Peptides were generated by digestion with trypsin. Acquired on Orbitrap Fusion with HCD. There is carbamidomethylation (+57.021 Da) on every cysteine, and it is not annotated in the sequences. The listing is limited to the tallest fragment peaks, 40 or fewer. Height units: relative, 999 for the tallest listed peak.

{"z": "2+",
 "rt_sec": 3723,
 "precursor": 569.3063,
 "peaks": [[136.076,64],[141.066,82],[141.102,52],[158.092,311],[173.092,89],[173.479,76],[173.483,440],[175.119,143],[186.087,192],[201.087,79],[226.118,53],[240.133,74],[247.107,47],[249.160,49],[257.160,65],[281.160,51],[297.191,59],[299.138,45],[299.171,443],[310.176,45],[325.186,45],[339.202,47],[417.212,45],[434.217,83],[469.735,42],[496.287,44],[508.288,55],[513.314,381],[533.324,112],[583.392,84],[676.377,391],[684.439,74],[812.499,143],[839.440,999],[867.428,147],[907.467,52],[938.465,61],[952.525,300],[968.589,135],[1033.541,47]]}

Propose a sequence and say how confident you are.
1. NAIYYPAAVR | 99%

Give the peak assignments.
y1 = 175.119 | y5 = 513.314 | y5++ = 257.160 | y6 = 676.377 | y7 = 839.440 | y8 = 952.525 | b2 = 186.087 | b3 = 299.171 | y5-NH3 = 496.287 | b3-H2O = 281.160 | a2 = 158.092 | int(PAA) = 240.133 | int(PAAV) = 339.202 | immonium Y = 136.076
Probably mixed in: APGVQTPVIVR/2 at m/z 568.84, with b3 = 226.118 | b4 = 325.186 | y5 = 583.392 | y6 = 684.439 | y7 = 812.499 | y9 = 968.589